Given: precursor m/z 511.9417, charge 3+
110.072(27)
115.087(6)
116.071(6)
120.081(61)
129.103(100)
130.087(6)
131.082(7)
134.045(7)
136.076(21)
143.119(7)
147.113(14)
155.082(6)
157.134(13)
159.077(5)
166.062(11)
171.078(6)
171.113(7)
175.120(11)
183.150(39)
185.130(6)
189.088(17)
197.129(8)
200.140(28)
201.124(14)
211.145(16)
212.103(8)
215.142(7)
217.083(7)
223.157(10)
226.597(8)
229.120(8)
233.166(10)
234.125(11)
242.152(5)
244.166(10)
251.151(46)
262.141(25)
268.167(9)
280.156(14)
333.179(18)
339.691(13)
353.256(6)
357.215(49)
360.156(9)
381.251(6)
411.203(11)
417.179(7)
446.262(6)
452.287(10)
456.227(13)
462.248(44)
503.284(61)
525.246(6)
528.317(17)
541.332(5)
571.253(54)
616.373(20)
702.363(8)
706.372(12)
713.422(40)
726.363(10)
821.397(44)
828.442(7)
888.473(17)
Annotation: 134.045 (y1 +D) | 262.141 (y2 +K) | 333.179 (y3 +A) | 446.262 (y4 +L) | 503.284 (y5 +G) | 616.373 (y6 +L) | 713.422 (y7 +P) | 357.215 (y7^2) | 828.442 (y8 +D) | 251.151 (b2 +LH) | 462.248 (b5 +PGG) | 280.156 (b6^2 +P) | 706.372 (b7 +F) | 821.397 (b8 +D) | 411.203 (b8^2) | 223.157 (a2) | 143.119 (internal LG-28) | 155.082 (internal PG) | 157.134 (internal LA-28) | 171.113 (internal LG) | 183.150 (internal PL-28) | 185.130 (internal LA) | 200.140 (internal AK) | 211.145 (internal PL) | 212.103 (internal PGG) | 242.152 (internal GLA) | 268.167 (internal PLG) | 360.156 (internal PFD) | 381.251 (internal PLGL) | 417.179 (internal GPFD) | 452.287 (internal PLGLA) | 456.227 (internal PGGPF) | 571.253 (internal PGGPFD) | 110.072 (Imm-H) | 120.081 (Imm-F)
Possible sequences:
  LHPGGPFDPLGLAKD 0.99
Chemical formula: C71H108N18O20
Termini: one end was not made by the enzyme
Residues whose order the peaks leave open: L1-H2, P3-G5

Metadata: Sample from Arabidopsis thaliana. Sample conditions: strain: Col-0; genotype: wild type; treatment: 15N metabolic labelling. The peptides come from proteins digested with trypsin. These are HCD spectra acquired on Orbitrap Exploris 240.